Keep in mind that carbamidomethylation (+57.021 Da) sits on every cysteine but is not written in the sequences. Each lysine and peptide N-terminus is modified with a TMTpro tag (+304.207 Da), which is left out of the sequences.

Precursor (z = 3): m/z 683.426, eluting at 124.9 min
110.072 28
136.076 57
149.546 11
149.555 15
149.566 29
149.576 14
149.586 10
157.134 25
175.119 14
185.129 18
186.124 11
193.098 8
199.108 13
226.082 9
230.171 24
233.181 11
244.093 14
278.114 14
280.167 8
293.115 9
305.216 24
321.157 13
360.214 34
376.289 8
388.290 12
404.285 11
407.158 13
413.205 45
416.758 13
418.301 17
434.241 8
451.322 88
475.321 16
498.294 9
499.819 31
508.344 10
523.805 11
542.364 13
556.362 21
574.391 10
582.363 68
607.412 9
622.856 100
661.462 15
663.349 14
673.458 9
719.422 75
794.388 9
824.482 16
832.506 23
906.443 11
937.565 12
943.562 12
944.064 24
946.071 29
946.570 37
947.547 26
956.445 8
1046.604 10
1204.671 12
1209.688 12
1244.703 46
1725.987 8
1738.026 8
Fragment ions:
451.322,y1
824.482,y5
937.565,y6
499.819,b3++
556.362,b4++
305.216,intact tag
ID: KFNILGTNTK (confidence 0.90)
Calculated mass: 2047.2611 Da
Intensity explained: 14%
Backbone bonds with an ion: 4 of 9
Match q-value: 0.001
Source protein: Signal transducer and activator of transcription 3 (Stat3, P42227)
Position in protein: 383-392
Protein's organism: Mus musculus
Precursor neutral mass: 2047.256 Da
Stretches of unproven order: K1-N3, G6-T9

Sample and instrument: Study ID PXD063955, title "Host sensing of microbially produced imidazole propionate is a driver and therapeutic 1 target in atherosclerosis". The sample was sourced from Mus musculus. The digest was prepared with trypsin. The spectra come from Orbitrap Fusion, and fragmentation was by HCD.